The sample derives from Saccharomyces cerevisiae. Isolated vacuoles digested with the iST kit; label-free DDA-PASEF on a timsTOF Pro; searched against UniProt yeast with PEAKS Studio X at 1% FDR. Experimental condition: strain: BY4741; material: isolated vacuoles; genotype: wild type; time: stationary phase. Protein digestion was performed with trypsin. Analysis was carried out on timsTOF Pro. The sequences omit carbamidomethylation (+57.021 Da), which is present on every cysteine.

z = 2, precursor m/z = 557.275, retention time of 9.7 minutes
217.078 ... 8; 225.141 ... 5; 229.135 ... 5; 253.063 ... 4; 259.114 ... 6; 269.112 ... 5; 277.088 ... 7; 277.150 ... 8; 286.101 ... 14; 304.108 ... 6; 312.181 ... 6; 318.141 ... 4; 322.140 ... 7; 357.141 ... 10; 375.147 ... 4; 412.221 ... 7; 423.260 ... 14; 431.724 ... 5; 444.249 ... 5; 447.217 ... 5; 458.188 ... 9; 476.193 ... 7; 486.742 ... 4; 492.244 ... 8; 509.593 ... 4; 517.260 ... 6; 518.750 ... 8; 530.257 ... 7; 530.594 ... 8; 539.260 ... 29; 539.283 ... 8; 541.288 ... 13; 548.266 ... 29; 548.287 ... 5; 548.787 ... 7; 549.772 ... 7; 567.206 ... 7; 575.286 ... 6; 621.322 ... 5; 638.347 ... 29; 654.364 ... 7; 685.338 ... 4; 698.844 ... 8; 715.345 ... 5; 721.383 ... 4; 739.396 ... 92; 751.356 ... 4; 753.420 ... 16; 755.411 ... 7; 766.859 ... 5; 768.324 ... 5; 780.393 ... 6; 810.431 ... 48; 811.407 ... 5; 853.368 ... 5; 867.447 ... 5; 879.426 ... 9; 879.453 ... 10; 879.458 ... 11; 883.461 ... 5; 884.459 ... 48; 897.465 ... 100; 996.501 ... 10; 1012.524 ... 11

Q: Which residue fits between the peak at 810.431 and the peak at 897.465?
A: The spacing of 87.034 matches serine (S), whose residue mass is 87.032.

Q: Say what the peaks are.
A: y3 +YLK (423.260) | y5 +SQ (638.347) | y6 +T (739.396) | y7 +A (810.431) | y8 +S (897.465) | b2 +SE (217.078) | b3 +S (304.108) | b4 +A (375.147) | b5 +T (476.193) | y5-NH3 (621.322) | y6-H2O (721.383) | y8-H2O (879.458) | b3-H2O (286.101) | b4-H2O (357.141) | b5-H2O (458.188) | prec-H2O++ (548.266) | internal-SQYL (492.244)

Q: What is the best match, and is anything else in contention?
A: SESATSQYLK (firm, 99%)

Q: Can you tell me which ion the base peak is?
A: You are looking at y8 at m/z 897.465, which corresponds to the last 8 residues (SATSQYLK), charge 1+.

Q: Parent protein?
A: Nucleoporin NUP49/NSP49 (NUP49, Q02199), residues 318 to 327.